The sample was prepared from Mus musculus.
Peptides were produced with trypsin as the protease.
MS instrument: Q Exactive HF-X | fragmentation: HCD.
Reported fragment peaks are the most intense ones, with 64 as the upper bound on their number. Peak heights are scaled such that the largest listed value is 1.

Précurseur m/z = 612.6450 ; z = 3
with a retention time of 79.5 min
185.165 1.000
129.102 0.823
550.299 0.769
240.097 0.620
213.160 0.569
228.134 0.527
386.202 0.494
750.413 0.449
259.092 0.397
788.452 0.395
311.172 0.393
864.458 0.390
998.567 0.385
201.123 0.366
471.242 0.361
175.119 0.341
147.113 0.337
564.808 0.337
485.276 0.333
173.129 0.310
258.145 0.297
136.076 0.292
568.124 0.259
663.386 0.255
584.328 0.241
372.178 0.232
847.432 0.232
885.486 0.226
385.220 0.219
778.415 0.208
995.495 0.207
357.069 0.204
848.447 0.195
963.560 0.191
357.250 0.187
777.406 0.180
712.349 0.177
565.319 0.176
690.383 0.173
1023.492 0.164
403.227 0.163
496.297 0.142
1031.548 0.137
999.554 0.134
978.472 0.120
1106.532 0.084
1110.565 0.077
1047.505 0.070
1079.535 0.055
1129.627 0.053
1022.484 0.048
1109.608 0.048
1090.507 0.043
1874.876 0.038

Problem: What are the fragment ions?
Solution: y(1)-H2O 129.10 | y(1) 147.11 | a(2) 185.17 | b(2) 213.16 | y(2)-NH3 258.15 | int. EEI 372.18 | y(3)-H2O 385.22 | y(3)-NH3 386.20 | y(3) 403.23 | b(4) 471.24 | y(4) 550.30 | b(5) 584.33 | y(5) 663.39 | y(6) 750.41 | y(7)-NH3 847.43 | y(7) 864.46 | y(8)-NH3 978.47 | y(8) 995.50 | y(9)-NH3 1106.53

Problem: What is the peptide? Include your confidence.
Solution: LVEEIEQMNSLFQQK
Estimated confidence: 99%

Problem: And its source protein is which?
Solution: Apoptosis-stimulating of p53 protein 2 (Tp53bp2, Q8CG79), residues 210 to 224; it is shared, with other genes numbering 1.

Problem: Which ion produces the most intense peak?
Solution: m/z 185.165 represents a(2), namely the first 2 residues (LV), charge 1+, minus CO.

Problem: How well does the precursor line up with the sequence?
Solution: The theoretical value, m/z 612.6451, yields a relative error of -0.2 ppm.

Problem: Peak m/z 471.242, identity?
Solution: The ion b(4) accounts for m/z 471.242: the first 4 residues (LVEE), charge 1+.